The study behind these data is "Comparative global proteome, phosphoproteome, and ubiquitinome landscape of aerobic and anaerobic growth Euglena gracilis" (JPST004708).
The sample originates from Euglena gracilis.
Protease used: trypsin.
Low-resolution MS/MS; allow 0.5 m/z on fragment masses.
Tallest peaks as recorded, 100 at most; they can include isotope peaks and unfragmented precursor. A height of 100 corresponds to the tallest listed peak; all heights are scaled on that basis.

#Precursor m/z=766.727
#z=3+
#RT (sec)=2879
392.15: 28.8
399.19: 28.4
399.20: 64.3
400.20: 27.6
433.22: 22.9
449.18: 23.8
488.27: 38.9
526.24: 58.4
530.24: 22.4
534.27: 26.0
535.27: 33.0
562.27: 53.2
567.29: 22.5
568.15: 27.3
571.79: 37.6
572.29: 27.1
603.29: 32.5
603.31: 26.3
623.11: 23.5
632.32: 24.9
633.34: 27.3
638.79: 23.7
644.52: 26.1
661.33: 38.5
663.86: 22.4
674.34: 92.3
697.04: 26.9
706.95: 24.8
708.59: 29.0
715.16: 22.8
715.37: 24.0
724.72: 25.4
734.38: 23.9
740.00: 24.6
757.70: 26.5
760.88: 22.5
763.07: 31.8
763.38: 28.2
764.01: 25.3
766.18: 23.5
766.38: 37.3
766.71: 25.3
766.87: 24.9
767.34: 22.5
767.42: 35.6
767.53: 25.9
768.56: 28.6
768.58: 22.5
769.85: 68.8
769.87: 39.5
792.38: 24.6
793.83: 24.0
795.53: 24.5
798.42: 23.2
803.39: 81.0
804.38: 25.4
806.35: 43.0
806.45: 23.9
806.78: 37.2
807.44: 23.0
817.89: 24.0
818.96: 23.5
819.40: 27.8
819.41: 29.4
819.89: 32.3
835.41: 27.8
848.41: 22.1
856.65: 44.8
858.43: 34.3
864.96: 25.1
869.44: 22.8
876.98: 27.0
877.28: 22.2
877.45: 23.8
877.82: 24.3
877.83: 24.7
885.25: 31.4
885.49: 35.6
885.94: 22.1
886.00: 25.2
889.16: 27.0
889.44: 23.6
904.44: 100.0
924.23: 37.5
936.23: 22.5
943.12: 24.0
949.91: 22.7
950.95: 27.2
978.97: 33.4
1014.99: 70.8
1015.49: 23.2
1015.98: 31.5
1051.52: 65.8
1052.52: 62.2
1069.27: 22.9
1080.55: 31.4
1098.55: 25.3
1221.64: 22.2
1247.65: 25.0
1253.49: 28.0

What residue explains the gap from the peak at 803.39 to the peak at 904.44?
Spacing 101.05 -> threonine (T), residue mass 101.05.

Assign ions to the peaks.
488.27 y3, 603.29 y4, 674.34 y5, 803.39 y6, 904.44 y7, 1051.52 y8, 526.24 y8++, 1221.64 y10, 769.85 y13++, 819.89 y14++, 950.95 y16++, 1014.99 y17++, 399.20 b4, 562.27 b5, 661.33 b6, 889.44 b8, 1247.65 b12, 848.41 b16++, 534.27 a5, 804.38 y6 isotope

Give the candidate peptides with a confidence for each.
LGVEYVVESTGLFTEADK[GG]AR
Match confidence: 99%
Other possibilities: nothing close

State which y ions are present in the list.
y3, y4, y5, y6, y7, y8, y10, y13, y14, y16 and y17.